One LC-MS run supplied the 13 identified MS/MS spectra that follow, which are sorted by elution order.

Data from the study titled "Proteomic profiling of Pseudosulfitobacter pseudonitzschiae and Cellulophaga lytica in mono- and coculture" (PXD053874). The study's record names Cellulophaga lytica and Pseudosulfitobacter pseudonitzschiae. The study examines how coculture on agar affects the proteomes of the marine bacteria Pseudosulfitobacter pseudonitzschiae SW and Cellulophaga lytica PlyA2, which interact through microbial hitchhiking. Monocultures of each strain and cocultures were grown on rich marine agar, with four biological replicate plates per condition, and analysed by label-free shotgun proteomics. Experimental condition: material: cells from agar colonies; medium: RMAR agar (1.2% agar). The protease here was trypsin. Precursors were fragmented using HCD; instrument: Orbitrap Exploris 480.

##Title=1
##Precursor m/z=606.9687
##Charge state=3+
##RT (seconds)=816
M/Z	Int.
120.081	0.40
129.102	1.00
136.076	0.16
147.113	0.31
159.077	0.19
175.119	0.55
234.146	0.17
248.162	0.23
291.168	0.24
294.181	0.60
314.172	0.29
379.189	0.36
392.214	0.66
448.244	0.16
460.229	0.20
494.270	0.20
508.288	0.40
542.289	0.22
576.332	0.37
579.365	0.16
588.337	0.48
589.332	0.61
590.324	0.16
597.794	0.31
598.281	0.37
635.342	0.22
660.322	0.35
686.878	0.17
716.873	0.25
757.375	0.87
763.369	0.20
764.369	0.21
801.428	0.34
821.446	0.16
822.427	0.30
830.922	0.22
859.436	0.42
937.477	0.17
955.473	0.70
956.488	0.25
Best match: TGNNYSVKPTPPDAETK
Assignment confidence: 99%
PTMs: none
Elemental formula: C78H123N21O29
Matched intensity: 43%
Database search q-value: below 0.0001
Identified fragments: [(129.102, "y1-H2O"), (136.076, "immonium Y"), (147.113, "y1"), (159.077, "b2"), (248.162, "y2"), (379.189, "y7^2"), (448.244, "y4"), (542.289, "y10^2"), (635.342, "y12^2"), (660.322, "y6"), (716.873, "y13^2"), (757.375, "y7"), (830.922, "y15^2"), (859.436, "y16^2"), (937.477, "y9-H2O"), (955.473, "y9")]

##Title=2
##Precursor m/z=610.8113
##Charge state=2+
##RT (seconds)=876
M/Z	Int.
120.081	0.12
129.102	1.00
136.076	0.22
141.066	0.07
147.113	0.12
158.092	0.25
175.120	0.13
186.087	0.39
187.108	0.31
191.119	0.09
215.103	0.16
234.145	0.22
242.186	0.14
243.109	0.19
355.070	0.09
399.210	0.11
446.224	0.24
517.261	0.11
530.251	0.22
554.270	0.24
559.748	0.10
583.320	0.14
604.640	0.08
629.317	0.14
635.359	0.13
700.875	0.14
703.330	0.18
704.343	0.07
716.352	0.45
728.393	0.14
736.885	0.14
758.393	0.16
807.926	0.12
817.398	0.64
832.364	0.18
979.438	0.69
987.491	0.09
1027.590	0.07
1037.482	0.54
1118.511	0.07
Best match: IKFEGEAPDSK
Assignment confidence: 99%
PTMs: none
Elemental formula: C54H85N13O19
Matched intensity: 37%
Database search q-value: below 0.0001
Identified fragments: [(120.081, "immonium F"), (129.102, "y1-H2O"), (147.113, "y1"), (234.145, "y2"), (242.186, "b2"), (446.224, "y4"), (517.261, "y5"), (554.270, "y10^2"), (703.330, "y7"), (832.364, "y8"), (979.438, "y9")]
Apparently also in the isolation window: NAGYTSVMSHR (2+), giving y1 175.120, b2 186.087, b3 243.109, y3 399.210, y4 530.251, y5 629.317, y6 716.352, y7 817.398, y9 1037.482

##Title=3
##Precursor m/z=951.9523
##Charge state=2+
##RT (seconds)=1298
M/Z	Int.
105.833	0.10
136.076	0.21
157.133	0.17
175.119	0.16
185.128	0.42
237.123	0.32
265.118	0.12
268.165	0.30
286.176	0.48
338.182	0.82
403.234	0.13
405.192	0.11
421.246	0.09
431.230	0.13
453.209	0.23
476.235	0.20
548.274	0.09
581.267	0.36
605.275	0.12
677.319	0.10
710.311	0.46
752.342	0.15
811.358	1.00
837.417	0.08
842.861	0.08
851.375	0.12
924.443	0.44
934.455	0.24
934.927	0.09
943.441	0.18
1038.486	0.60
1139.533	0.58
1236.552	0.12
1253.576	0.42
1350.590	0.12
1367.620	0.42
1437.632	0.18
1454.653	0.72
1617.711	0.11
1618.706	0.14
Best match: IATYSNNTNLTEQDYR
Assignment confidence: 99%
PTMs: none
Elemental formula: C80H123N23O31
Matched intensity: 85%
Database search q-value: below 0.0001
Identified fragments: [(136.076, "immonium Y"), (157.133, "a2"), (175.119, "y1"), (185.128, "b2"), (237.123, "internal-TY-CO"), (265.118, "internal-TY"), (268.165, "b3-H2O"), (286.176, "b3"), (338.182, "y2"), (431.230, "b4-H2O"), (453.209, "y3"), (581.267, "y4"), (710.311, "y5"), (811.358, "y6"), (851.375, "y14-NH3^2"), (924.443, "y7"), (943.441, "prec-NH3^2"), (1038.486, "y8"), (1139.533, "y9"), (1236.552, "y10-NH3"), (1253.576, "y10"), (1350.590, "y11-NH3"), (1367.620, "y11"), (1437.632, "y12-NH3"), (1454.653, "y12"), (1617.711, "y13"), (1618.706, "y13 M+1")]

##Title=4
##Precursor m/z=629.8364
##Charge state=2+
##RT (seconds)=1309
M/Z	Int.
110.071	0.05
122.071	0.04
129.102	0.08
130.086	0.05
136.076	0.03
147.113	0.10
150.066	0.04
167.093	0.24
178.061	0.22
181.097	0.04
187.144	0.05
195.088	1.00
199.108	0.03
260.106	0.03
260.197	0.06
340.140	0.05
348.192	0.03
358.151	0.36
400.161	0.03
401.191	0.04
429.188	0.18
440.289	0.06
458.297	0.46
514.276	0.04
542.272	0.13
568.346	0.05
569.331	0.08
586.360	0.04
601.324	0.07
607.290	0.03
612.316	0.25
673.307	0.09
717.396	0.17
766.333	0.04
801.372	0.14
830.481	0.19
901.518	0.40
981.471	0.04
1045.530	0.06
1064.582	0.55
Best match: GHYALMQPTIK
Assignment confidence: 99%
PTMs: none
Elemental formula: C57H91N15O15S
Matched intensity: 86%
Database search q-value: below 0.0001
Identified fragments: [(110.071, "immonium H"), (129.102, "y1-H2O"), (130.086, "y1-NH3"), (136.076, "immonium Y"), (147.113, "y1"), (167.093, "a2"), (181.097, "internal-PT-H2O"), (195.088, "b2"), (199.108, "internal-PT"), (260.106, "internal-MQ"), (260.197, "y2"), (340.140, "b3-H2O"), (348.192, "internal-YAL"), (358.151, "b3"), (401.191, "b7^2"), (429.188, "b4"), (440.289, "y4-H2O"), (458.297, "y4"), (514.276, "a5"), (542.272, "b5"), (568.346, "y5-H2O"), (569.331, "y5-NH3"), (586.360, "y5"), (601.324, "y10^2"), (673.307, "b6"), (717.396, "y6"), (801.372, "b7"), (830.481, "y7"), (901.518, "y8"), (1064.582, "y9")]

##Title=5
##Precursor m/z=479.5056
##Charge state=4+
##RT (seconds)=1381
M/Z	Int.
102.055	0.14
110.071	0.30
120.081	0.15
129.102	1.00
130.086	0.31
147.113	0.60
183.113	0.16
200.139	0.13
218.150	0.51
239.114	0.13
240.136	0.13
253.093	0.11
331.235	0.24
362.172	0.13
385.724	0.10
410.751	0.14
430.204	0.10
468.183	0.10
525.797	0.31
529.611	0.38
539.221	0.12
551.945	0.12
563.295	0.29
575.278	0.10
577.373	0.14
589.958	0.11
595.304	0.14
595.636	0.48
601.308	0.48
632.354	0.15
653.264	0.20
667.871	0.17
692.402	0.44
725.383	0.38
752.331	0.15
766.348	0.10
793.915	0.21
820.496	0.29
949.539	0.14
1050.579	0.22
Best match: LNTHDAGGVTEKDFVLAK
Assignment confidence: 99%
PTMs: none
Elemental formula: C84H135N23O28
Matched intensity: 80%
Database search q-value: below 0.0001
Identified fragments: [(102.055, "immonium E"), (110.071, "immonium H"), (120.081, "immonium F"), (129.102, "y1-H2O"), (130.086, "y1-NH3"), (147.113, "y1"), (200.139, "a2"), (218.150, "y2"), (239.114, "internal-TH"), (253.093, "internal-HD"), (331.235, "y3"), (362.172, "internal-DFV"), (410.751, "y7^2"), (468.183, "internal-NTHD"), (525.797, "y9^2"), (529.611, "y15^3"), (563.295, "y16^3"), (577.373, "y5"), (601.308, "y17^3"), (632.354, "y12^2"), (667.871, "y13^2"), (692.402, "y6"), (725.383, "y14^2"), (766.348, "b8"), (793.915, "y15^2"), (820.496, "y7"), (949.539, "y8"), (1050.579, "y9")]

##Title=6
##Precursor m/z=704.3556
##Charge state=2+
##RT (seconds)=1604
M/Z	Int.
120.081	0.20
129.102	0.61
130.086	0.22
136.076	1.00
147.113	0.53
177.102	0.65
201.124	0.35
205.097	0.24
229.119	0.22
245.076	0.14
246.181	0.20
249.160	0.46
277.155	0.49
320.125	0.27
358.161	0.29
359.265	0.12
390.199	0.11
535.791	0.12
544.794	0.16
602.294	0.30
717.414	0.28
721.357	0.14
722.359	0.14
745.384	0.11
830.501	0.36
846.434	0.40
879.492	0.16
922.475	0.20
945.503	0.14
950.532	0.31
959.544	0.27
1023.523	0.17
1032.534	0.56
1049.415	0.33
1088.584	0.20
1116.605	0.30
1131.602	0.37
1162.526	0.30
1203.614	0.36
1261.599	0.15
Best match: GFDEELDKDIVK
Assignment confidence: 99%
PTMs: none
Elemental formula: C62H98N14O23
Matched intensity: 46%
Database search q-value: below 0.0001
Identified fragments: [(120.081, "immonium F"), (129.102, "y1-H2O"), (130.086, "y1-NH3"), (147.113, "y1"), (177.102, "a2"), (205.097, "b2"), (246.181, "y2"), (320.125, "b3"), (358.161, "internal-ELD"), (359.265, "y3"), (535.791, "y9-H2O^2"), (544.794, "y9^2"), (717.414, "y6"), (830.501, "y7"), (959.544, "y8"), (1088.584, "y9"), (1162.526, "b10"), (1203.614, "y10"), (1261.599, "b11")]

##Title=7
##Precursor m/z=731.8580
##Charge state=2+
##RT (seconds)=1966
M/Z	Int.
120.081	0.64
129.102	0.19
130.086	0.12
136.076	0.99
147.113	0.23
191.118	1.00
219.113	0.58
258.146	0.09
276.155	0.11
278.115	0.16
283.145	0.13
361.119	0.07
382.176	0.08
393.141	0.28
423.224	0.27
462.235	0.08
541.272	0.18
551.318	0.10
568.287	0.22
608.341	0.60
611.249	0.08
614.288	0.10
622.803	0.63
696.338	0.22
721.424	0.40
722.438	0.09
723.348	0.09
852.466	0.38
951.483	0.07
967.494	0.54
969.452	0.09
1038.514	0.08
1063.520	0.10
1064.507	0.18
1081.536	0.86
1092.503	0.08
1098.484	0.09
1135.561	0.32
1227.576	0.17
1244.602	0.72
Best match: AFYNDMLGKFEK
Assignment confidence: 99%
PTMs: none
Elemental formula: C68H99N15O19S
Matched intensity: 90%
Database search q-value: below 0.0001
Identified fragments: [(120.081, "immonium F"), (129.102, "y1-H2O"), (130.086, "y1-NH3"), (136.076, "immonium Y"), (147.113, "y1"), (191.118, "a2"), (219.113, "b2"), (258.146, "y2-H2O"), (276.155, "y2"), (278.115, "internal-YN"), (361.119, "internal-NDM"), (382.176, "b3"), (393.141, "internal-YND"), (423.224, "y3"), (462.235, "internal-GKFE"), (541.272, "y9^2"), (551.318, "y4"), (608.341, "y5"), (611.249, "b5"), (614.288, "y10-NH3^2"), (622.803, "y10^2"), (696.338, "y11^2"), (721.424, "y6"), (723.348, "prec-NH3^2"), (852.466, "y7"), (967.494, "y8"), (1063.520, "y9-H2O"), (1064.507, "y9-NH3"), (1081.536, "y9"), (1227.576, "y10-NH3"), (1244.602, "y10")]

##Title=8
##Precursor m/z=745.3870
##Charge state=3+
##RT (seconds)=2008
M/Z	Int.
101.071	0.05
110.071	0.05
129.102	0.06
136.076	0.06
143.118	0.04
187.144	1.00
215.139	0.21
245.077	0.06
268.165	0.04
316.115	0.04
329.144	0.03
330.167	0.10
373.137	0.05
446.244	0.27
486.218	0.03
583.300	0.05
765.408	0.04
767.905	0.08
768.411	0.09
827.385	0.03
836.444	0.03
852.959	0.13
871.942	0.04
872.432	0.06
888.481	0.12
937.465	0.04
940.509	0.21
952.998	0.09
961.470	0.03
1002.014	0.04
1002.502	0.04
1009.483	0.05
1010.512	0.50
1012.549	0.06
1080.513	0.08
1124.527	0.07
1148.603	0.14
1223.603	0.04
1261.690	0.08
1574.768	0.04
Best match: TIDEAGIC[+71.0371]VLHAPLFHPAMK
Assignment confidence: 90%
Identified fragments: [(110.071, "immonium H"), (129.102, "y1-H2O"), (187.144, "a2"), (215.139, "b2"), (245.077, "internal-DE"), (316.115, "internal-DEA"), (330.167, "b3"), (373.137, "internal-DEAG"), (446.244, "y4"), (583.300, "y5"), (767.905, "y13^2"), (768.411, "y13^2 M+1"), (852.959, "y15^2"), (888.481, "y16^2"), (940.509, "y8"), (952.998, "y17^2"), (1010.512, "y18^2"), (1148.603, "y10"), (1223.603, "b11"), (1261.690, "y11")]

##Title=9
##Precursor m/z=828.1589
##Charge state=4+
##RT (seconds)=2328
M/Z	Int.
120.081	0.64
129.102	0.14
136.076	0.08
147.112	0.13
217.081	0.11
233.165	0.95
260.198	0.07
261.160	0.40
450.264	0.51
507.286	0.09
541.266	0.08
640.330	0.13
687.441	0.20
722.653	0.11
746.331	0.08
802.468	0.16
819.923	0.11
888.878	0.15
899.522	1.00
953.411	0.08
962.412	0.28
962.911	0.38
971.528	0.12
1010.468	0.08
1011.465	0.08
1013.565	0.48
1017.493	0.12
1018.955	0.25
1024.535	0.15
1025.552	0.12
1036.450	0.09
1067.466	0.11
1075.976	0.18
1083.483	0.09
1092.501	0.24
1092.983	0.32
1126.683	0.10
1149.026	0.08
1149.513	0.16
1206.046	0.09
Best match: LFTDESPDTHKDKDFMEFINPDSLQVIK
Assignment confidence: 90%
PTMs: none
Elemental formula: C148H225N35O49S
Matched intensity: 64%
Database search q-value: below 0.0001
Identified fragments: [(120.081, "immonium F"), (129.102, "y1-H2O"), (147.112, "y1"), (217.081, "internal-TD"), (233.165, "a2"), (260.198, "y2"), (261.160, "b2"), (450.264, "y8^2"), (507.286, "y9^2"), (541.266, "internal-PDSLQ"), (640.330, "internal-PDSLQV"), (687.441, "y6"), (802.468, "y7"), (899.522, "y8"), (1013.565, "y9"), (1018.955, "b17^2"), (1083.483, "b18-H2O^2"), (1149.026, "b19^2"), (1206.046, "b20^2")]

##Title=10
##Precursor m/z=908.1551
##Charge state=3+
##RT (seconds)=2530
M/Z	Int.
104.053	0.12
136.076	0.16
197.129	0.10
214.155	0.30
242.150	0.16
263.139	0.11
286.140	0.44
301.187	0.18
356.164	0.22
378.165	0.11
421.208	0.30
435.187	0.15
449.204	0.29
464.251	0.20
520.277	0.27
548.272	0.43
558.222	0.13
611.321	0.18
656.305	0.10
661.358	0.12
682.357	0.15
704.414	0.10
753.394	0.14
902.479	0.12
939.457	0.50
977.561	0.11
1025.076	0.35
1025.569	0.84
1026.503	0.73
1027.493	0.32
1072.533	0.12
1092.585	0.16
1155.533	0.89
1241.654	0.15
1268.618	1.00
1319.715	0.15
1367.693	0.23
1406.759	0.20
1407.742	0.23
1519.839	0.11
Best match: QLMSDVPYGVLLSGGLDSSVTSAVAKK
Assignment confidence: 90%
PTMs: none
Elemental formula: C119H200N30O40S
Matched intensity: 31%
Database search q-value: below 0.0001
Identified fragments: [(104.053, "immonium M"), (136.076, "immonium Y"), (214.155, "a2"), (242.150, "b2"), (356.164, "b3-NH3"), (558.222, "b5-NH3"), (656.305, "b6-H2O"), (902.479, "prec-NH3^3"), (977.561, "y10"), (1025.076, "y21^2"), (1025.569, "y21^2 M+1"), (1072.533, "b10-H2O"), (1092.585, "y11"), (1319.715, "y14"), (1406.759, "y15"), (1519.839, "y16")]
Apparently also in the isolation window: GLDYVIESGEAAFYGPK (2+), giving b3 286.140, y3 301.187, b4 449.204, y4 464.251, b5 548.272, y5 611.321, b6 661.358, y6 682.357, y7 753.394, y9 939.457, y11 1155.533, y12 1268.618, y13 1367.693

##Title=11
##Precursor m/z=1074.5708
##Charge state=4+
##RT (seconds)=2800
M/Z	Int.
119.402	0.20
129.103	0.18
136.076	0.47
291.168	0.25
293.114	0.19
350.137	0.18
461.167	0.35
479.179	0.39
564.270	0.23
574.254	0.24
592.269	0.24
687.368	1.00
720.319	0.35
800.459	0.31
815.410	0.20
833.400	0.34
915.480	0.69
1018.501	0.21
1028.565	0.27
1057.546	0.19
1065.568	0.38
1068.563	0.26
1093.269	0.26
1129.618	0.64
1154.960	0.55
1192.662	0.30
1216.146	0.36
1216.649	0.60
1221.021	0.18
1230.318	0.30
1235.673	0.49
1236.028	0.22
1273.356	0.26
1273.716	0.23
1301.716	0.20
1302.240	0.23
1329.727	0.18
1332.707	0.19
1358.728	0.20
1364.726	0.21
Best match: EGYELQIGQPQVIIKEIDGVKC[+71.0371]EPVESLTIDLPEAVSGK
Assignment confidence: 90%
Identified fragments: [(129.103, "y1-H2O"), (136.076, "immonium Y"), (291.168, "y3"), (293.114, "internal-YE"), (350.137, "b3"), (461.167, "b4-H2O"), (479.179, "b4"), (564.270, "a5"), (574.254, "b5-H2O"), (592.269, "b5"), (687.368, "y7"), (720.319, "b6"), (800.459, "y8"), (815.410, "b7-H2O"), (833.400, "b7"), (915.480, "y9"), (1018.501, "b9"), (1028.565, "y10"), (1093.269, "y30^3"), (1129.618, "y11"), (1154.960, "y32^3"), (1192.662, "y33^3"), (1235.673, "y23^2"), (1329.727, "y13"), (1364.726, "b37^3")]

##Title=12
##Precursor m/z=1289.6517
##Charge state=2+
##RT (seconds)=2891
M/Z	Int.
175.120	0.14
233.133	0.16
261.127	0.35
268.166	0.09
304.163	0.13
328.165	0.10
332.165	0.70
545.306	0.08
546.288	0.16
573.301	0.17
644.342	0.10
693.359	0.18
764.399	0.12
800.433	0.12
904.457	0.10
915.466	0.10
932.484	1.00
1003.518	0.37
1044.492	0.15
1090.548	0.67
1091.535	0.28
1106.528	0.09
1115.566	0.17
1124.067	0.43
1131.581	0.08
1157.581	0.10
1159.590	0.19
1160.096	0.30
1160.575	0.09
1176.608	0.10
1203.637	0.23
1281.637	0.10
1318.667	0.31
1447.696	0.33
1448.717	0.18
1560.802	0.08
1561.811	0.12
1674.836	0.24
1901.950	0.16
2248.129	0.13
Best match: M(ox)IAPTFGGINLEDISAPAAFEIER
Assignment confidence: 99%
PTMs: oxidation on M1
Elemental formula: C115H180N28O37S
Matched intensity: 81%
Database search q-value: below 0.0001
Identified fragments: [(175.120, "y1"), (233.133, "a2"), (261.127, "b2"), (268.166, "b3-CH4SO"), (304.163, "y2"), (332.165, "b3"), (546.288, "y4"), (573.301, "internal-PTFGGI"), (693.359, "y5"), (764.399, "y6"), (904.457, "b9"), (915.466, "y8-NH3"), (932.484, "y8"), (1003.518, "y9"), (1090.548, "y10"), (1115.566, "y21-NH3^2"), (1124.067, "y21^2"), (1131.581, "b11"), (1159.590, "y22^2"), (1160.096, "y22^2 M+1"), (1203.637, "y11"), (1318.667, "y12"), (1447.696, "y13"), (1560.802, "y14"), (1561.811, "y14 M+1"), (1674.836, "y15"), (1901.950, "y18")]

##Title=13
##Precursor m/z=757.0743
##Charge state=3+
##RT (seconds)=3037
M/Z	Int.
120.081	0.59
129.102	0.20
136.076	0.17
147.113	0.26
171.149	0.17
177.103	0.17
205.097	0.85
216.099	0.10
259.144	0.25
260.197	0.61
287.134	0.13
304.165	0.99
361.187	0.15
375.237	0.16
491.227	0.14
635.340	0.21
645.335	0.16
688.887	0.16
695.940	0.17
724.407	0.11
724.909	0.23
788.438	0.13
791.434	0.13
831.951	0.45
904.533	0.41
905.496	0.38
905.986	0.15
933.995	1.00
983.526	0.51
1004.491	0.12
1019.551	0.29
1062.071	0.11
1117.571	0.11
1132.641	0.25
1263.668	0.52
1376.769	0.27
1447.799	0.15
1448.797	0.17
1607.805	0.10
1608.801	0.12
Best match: FGVVGFSQAIMLDLRPYDIK
Assignment confidence: 99%
PTMs: none
Elemental formula: C106H165N25O28S
Matched intensity: 82%
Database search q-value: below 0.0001
Identified fragments: [(120.081, "immonium F"), (129.102, "y1-H2O"), (136.076, "immonium Y"), (147.113, "y1"), (177.103, "a2"), (205.097, "b2"), (216.099, "internal-SQ"), (260.197, "y2"), (287.134, "internal-SQA"), (304.165, "b3"), (635.340, "y5"), (688.887, "y11^2"), (724.407, "y12^2"), (788.438, "y13^2"), (791.434, "y6"), (831.951, "y14^2"), (904.533, "y7"), (905.496, "y15^2"), (933.995, "y16^2"), (983.526, "y17^2"), (1019.551, "y8"), (1062.071, "b19^2"), (1132.641, "y9"), (1263.668, "y10"), (1376.769, "y11"), (1447.799, "y12"), (1448.797, "y12 M+1")]